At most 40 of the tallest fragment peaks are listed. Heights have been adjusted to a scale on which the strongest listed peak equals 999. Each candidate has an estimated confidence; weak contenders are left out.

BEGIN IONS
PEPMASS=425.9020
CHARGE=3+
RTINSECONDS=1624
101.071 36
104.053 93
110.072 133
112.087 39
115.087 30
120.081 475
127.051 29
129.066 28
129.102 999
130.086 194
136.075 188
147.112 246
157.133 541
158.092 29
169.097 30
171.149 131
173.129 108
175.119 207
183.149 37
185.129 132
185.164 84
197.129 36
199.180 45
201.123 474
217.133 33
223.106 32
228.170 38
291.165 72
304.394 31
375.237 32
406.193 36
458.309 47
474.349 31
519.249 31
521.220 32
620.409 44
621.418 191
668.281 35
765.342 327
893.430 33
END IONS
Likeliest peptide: AIVVKPFDDGSK [firm, 99%]
Formula: C58H94N14O18; Precursor mass error: -2.3 ppm; Bond coverage: 8 of 11; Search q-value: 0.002; Neutral mass: 1274.684 Da; Order not fixed by the main ion series: A1-I2, G10-S11
Fragment assignments: y1 (147.112); y3 (291.165); y4 (406.193); y5 (521.220); y6 (668.281); y7 (765.342); y8 (893.430); b2 (185.129); y1-H2O (129.102); y1-NH3 (130.086); a2 (157.133); immonium F (120.081)

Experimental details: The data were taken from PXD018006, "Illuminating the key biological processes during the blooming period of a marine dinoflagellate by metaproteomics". The biological material was derived from Prorocentrum donghaiense. Peptides were produced with trypsin as the protease. Tandem mass spectra were obtained on Q Exactive HF by means of HCD fragmentation.